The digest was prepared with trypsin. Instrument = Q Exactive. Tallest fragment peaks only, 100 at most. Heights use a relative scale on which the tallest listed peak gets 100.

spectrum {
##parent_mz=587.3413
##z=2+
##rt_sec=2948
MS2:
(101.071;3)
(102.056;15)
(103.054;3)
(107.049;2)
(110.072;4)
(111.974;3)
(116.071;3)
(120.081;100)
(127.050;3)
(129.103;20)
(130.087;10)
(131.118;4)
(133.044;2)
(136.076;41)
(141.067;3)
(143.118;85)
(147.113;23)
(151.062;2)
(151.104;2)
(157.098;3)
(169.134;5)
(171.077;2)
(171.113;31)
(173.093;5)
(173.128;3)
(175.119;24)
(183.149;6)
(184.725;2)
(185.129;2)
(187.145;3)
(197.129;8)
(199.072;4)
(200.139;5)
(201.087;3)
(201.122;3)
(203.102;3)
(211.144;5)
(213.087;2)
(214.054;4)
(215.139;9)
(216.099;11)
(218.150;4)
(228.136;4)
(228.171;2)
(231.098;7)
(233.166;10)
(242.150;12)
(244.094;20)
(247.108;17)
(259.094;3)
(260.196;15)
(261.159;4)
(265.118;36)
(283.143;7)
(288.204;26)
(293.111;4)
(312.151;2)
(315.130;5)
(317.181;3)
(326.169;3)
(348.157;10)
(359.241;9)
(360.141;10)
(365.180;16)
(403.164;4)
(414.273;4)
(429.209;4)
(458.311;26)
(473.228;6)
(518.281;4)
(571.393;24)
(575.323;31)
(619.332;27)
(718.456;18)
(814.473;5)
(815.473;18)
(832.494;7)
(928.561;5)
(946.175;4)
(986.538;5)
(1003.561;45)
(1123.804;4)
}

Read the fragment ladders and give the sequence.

Precursor at m/z 587.3413 and 2+, hence neutral mass 1172.668 Da.

The y series goes from the C-terminus, and its starting value is water plus a proton (19.018):
y1 175.119: +156.101 = R
y2 288.204: +113.085 = L/I
y3 359.241: +71.037 = A
y4 458.311: +99.070 = V
y5 571.393: +113.082 = L/I
y6 718.456: +147.063 = F
y7 832.494: +114.038 = N
y9 1003.561: +171.067 = a gap (could be G + N, in either order)
MH+ exceeds the last y ion by 170.11, corresponding to a gap (could be A + V, or G + L/I, in either order)

From a start of one proton (1.007), the b ions read from the N-terminal end:
b2 171.113: +170.106 = a gap (could be A + V, or G + L/I, in either order)
b3 228.136: +57.023 = G

Between the cleavages of b 228.136 and y 832.494, by the precursor mass: 114.05 = N

From these steps alone: {170.106}GNNFLVALR. Any L could be I.

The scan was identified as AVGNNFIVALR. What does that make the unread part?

AV weighs 170.106, for the gap of 170.106.
The whole peptide comes to 1172.667 Da, against 1172.668 measured.

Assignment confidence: 99%
Peak annotations: 120.081 -> Imm-F, 129.103 -> internal-VG-CO, 143.118 -> a2, 157.098 -> internal-VG, 171.113 -> b2, 175.119 -> y1, 185.129 -> internal-AL, 200.139 -> a3, 228.136 -> b3, 233.166 -> internal-FI-CO, 261.159 -> internal-FI, 288.204 -> y2, 359.241 -> y3, 458.311 -> y4, 571.393 -> y5, 718.456 -> y6, 815.473 -> y7-NH3, 832.494 -> y7, 986.538 -> y9-NH3, 1003.561 -> y9